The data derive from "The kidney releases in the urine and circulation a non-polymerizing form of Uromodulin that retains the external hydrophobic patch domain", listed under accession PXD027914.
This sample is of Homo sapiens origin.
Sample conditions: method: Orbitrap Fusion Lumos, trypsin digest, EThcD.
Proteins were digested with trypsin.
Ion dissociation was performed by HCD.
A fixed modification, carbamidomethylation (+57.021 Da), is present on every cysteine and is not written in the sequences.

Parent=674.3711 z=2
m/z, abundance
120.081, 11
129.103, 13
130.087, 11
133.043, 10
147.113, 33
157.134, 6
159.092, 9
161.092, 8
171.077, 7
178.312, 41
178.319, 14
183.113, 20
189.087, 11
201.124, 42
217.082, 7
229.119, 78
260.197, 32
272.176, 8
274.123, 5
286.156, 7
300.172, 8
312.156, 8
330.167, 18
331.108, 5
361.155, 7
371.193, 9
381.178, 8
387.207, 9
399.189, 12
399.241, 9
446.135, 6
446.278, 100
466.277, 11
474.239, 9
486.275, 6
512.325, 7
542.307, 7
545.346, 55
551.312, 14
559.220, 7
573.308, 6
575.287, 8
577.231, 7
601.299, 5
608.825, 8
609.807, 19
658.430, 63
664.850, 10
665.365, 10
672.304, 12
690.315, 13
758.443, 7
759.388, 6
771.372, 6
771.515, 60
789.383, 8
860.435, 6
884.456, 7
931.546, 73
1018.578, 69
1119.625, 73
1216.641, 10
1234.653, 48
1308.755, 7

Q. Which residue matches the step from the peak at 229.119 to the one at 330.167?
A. The gap comes to 101.048. The residue that fits is threonine (T), residue mass 101.048.

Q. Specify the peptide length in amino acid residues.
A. Number of residues: 11.

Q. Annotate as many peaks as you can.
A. 147.113: y1, 260.197: y2, 446.278: y3, 545.346: y4, 658.430: y5, 771.515: y6, 931.546: y7, 466.277: y7²⁺, 1018.578: y8, 1119.625: y9, 1234.653: y10, 229.119: b2, 330.167: b3, 577.231: b5, 690.315: b6, 129.103: y1-H2O, 130.087: y1-NH3, 551.312: y9-H2O²⁺, 1216.641: y10-H2O, 608.825: y10-H2O²⁺, 312.156: b3-H2O, 399.189: b4-H2O, 559.220: b5-H2O, 672.304: b6-H2O, 884.456: b8-H2O, 201.124: a2, 665.365: precursor-H2O²⁺, 161.092: internal TS-CO, 171.077: internal TS-H2O, 189.087: internal TS, 217.082: internal DT, 272.176: internal WL-CO, 274.123: internal CI, 286.156: internal VW, 300.172: internal WL, 361.155: internal SCI, 387.207: internal CIL, 399.241: internal LVW, 474.239: internal SCIL, 486.275: internal CILV, 512.325: internal ILVW, 133.043: imm(C(cam)), 159.092: imm(W)

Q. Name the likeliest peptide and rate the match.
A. LDTSCILVWLK
Match confidence: secure
Other possibilities: -

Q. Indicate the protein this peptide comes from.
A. Argininosuccinate synthase (ASS1, P00966), residues 15 to 25.

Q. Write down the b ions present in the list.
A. b2, b3, b5 and b6.

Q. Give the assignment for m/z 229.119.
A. What appears at m/z 229.119 is b2, namely the first 2 residues (LD), charge 1+.